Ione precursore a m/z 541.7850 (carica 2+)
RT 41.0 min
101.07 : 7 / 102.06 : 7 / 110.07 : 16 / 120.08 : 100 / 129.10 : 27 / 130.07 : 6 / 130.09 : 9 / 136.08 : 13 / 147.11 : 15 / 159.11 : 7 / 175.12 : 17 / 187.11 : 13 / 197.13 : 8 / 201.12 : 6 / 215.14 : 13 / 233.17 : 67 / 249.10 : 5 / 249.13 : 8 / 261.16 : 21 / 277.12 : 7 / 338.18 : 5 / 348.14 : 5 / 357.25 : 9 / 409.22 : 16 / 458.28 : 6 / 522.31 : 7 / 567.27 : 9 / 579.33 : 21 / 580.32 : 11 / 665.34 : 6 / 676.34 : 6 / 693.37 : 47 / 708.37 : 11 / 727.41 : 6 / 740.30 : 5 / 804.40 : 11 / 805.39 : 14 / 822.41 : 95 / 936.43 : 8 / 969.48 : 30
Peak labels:
175.12 → y1 +R
338.18 → y2 +Y
409.22 → y3 +A
522.31 → y4 +L
579.33 → y5 +G
693.37 → y6 +N
822.41 → y7 +E
969.48 → y8 +F
261.16 → b2 +LF
676.34 → y6-NH3
804.40 → y7-H2O
805.39 → y7-NH3
233.17 → a2
249.13 → internal FE-CO
277.12 → internal FE
102.06 → imm. E
120.08 → imm. F
136.08 → imm. Y
Suggested sequence: LFENGLAYR
Assignment confidence: firm
Chemical formula: C50H75N13O14
Precursor error: -0.2 ppm
Intensity explained: 70%
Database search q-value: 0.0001
From protein: Leucine--tRNA ligase, mitochondrial (NAM2, P11325)
Protein positions: 157-165
Organism: Saccharomyces cerevisiae
Order not fixed by the main ion series: none

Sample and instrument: Biological source: Saccharomyces cerevisiae. The sample: material: mitochondria; method: Orbitrap Exploris 480, DDA positive mode. Protease for the digest: trypsin.